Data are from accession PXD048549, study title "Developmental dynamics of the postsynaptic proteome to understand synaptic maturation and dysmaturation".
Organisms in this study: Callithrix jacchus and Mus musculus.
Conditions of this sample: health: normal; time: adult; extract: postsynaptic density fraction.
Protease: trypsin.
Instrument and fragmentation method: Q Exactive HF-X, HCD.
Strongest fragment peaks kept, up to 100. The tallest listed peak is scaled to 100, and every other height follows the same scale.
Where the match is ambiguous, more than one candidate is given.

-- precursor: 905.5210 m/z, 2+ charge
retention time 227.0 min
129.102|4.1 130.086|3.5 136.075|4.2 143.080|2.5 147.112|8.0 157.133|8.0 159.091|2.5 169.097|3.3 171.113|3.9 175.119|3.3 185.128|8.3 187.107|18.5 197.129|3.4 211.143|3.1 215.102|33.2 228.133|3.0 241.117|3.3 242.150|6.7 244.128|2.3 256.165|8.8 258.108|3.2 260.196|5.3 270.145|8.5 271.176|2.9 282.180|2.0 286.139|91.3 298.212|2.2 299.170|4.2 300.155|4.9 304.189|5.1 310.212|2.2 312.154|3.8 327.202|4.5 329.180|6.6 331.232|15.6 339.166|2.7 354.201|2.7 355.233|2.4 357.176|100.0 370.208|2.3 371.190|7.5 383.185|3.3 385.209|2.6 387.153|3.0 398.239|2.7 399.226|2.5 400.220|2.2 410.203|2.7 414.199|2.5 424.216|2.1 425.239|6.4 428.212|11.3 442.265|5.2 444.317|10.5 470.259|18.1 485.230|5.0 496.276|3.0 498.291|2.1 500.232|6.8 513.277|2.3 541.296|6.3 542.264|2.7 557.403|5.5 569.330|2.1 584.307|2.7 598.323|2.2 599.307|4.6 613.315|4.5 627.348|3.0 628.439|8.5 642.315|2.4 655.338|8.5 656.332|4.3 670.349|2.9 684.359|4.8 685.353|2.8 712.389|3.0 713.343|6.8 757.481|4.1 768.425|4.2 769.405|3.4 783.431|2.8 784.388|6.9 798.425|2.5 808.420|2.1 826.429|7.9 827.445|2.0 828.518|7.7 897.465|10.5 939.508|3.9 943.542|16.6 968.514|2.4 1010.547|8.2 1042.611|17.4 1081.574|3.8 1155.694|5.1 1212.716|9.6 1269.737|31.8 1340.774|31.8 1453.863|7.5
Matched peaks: 357.176 = b4 | 286.139 = b3 | 215.102 = b2 | 1340.774 = y14 | 1269.737 = y13 | 187.107 = a2 | 470.259 = b5 | 1042.611 = y10 | 943.542 = y9 | 331.232 = y3 | 444.317 = y4 | 1212.716 = y12 | 256.165 = AAI internal | 655.338 = b8 | 628.439 = y6 | 185.128 = AI internal | 147.112 = y1 | 157.133 = AI-CO internal | 828.518 = y8 | 1453.863 = y15 | 242.150 = VAA internal | 329.180 = a4 | 541.296 = b6 | 557.403 = y5 | 260.196 = y2 | 442.265 = a5 | 1155.694 = y11 | 327.202 = AAIA internal | 299.170 = IAGG internal | 768.425 = b9 | 129.102 = y1-H2O | 757.481 = y7 | 171.113 = VA internal | 130.086 = y1-NH3 | 228.133 = GGL internal | 627.348 = a8 | 339.166 = b4-H2O | 385.209 = GLVD internal | 399.226 = LVDA internal | 143.080 = AA internal | 355.233 = VAAI internal | 598.323 = b7 | 298.212 = ALI internal
Top hit: DVAAIAGGLVDAEALIALK 99%
Mods: none
Precursor mass error: +1.5 ppm
Cleavages seen: 17 of 18
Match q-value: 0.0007
Observed mass: 1809.027 Da